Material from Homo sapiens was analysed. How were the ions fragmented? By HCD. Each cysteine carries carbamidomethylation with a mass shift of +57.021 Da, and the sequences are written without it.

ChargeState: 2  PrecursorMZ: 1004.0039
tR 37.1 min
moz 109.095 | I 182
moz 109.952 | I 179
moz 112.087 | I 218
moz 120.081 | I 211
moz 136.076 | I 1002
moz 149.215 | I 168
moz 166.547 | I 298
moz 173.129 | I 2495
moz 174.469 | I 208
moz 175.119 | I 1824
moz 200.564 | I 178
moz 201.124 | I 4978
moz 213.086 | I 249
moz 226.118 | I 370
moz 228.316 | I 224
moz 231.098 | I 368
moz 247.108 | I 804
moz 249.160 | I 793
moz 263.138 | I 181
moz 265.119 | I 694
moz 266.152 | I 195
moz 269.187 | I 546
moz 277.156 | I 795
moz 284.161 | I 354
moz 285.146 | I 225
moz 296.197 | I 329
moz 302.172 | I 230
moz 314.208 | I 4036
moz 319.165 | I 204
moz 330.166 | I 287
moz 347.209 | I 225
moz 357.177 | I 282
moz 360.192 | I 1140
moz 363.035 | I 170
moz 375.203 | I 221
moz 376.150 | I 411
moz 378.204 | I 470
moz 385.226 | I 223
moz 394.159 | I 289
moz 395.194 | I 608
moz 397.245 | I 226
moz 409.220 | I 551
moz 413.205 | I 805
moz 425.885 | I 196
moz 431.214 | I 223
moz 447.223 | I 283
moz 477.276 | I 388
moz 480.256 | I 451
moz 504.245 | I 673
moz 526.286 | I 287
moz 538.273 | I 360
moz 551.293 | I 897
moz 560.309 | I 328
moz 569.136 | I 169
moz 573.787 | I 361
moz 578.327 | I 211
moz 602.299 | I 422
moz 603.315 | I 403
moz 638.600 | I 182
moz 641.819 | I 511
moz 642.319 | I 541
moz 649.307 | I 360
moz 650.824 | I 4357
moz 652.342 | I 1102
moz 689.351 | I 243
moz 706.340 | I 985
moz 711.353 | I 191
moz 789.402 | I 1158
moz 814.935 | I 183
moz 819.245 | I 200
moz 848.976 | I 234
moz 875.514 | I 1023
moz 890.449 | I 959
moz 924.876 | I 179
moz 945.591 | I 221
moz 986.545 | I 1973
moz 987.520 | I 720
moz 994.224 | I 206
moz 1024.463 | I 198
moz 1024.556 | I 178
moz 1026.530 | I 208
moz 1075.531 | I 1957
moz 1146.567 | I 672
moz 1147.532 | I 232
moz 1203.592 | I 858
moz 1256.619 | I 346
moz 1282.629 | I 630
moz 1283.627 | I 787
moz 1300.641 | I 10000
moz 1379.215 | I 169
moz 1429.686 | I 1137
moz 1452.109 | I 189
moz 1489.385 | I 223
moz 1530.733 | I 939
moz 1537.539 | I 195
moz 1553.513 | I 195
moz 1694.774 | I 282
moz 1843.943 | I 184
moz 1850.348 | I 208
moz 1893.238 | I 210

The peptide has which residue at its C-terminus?
R, that is, arginine.

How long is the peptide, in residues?
Length: 19 residues.

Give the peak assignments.
175.12 is y1+ +R | 409.22 is y3+ +SF | 480.26 is y4+ +A | 551.29 is y5+ +A | 652.34 is y6+ +T | 789.40 is y7+ +H | 890.45 is y8+ +T | 1075.53 is y10+ +GQ | 538.27 is y10++ | 1146.57 is y11+ +A | 573.79 is y11++ | 1203.59 is y12+ +G | 602.30 is y12++ | 1300.64 is y13+ +P | 650.82 is y13++ | 1429.69 is y14+ +E | 1530.73 is y15+ +T | 201.12 is b2+ +SL | 314.21 is b3+ +L | 477.28 is b4+ +Y | 1282.63 is y13-H2O+ | 641.82 is y13-H2O++ | 706.34 is y14-H2O++ | 296.20 is b3-H2O+ | 560.31 is b5-H2O+ | 689.35 is b6-H2O+ | 173.13 is a2+ | 213.09 is int. TE-H2O | 226.12 is int. PGA | 231.10 is int. TE | 247.11 is int. YT-H2O | 249.16 is int. LY-CO | 265.12 is int. YT | 277.16 is int. LY | 360.19 is int. LYT-H2O | 376.15 is int. YTE-H2O | 378.20 is int. LYT | 394.16 is int. YTE | 112.09 is imm. R-NH3 | 120.08 is imm. F | 136.08 is imm. Y | 642.32 is y13-H2O++ iso1 | 1283.63 is y13-H2O+ iso1

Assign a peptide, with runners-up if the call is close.
1) SLLYTEPGAGQTHTAASFR [99%]

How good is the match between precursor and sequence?
Expected m/z 1004.0002; deviation +3.7 ppm.

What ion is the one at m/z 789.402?
That's y7+ at m/z 789.402, in other words the last 7 residues (HTAASFR), charge 1+.